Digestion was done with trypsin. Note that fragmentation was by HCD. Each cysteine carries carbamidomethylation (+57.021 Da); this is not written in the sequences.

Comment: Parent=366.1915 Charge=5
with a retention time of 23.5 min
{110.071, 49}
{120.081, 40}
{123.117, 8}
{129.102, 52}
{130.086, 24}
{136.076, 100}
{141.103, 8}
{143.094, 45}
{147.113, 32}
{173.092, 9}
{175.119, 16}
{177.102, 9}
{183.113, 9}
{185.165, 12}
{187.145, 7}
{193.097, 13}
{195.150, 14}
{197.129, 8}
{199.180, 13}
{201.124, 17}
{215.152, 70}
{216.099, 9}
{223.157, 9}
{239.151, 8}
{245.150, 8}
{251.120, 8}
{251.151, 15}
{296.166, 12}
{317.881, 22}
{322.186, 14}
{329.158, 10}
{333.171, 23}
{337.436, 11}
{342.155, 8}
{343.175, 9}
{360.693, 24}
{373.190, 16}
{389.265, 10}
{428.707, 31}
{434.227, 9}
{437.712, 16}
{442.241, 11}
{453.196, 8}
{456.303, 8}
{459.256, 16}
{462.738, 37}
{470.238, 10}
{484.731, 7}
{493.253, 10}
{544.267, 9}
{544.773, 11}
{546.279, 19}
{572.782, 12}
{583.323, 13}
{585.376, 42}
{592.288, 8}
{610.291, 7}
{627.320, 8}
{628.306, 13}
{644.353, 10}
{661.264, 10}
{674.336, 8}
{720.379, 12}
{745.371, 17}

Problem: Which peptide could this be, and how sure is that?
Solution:
1) LVRGEQGYGFHLHGEK (confident)

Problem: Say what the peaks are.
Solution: {"110.071": "immonium H", "120.081": "immonium F", "129.102": "y1-H2O", "130.086": "y1-NH3", "136.076": "immonium Y", "147.113": "y1", "185.165": "a2", "195.150": "b2-H2O", "342.155": "internal GFH", "343.175": "internal RGE", "360.693": "y6++", "434.227": "y7++", "442.241": "internal VRGE", "462.738": "y8++", "470.238": "y4", "544.267": "y9++", "544.773": "y9++ iso1", "572.782": "y10++", "583.323": "y5", "628.306": "y11-NH3++", "720.379": "y6"}

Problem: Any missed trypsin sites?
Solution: 1, on the C-terminal side of R3.

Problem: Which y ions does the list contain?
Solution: y1, y4, y5, y6, y7, y8, y9 and y10.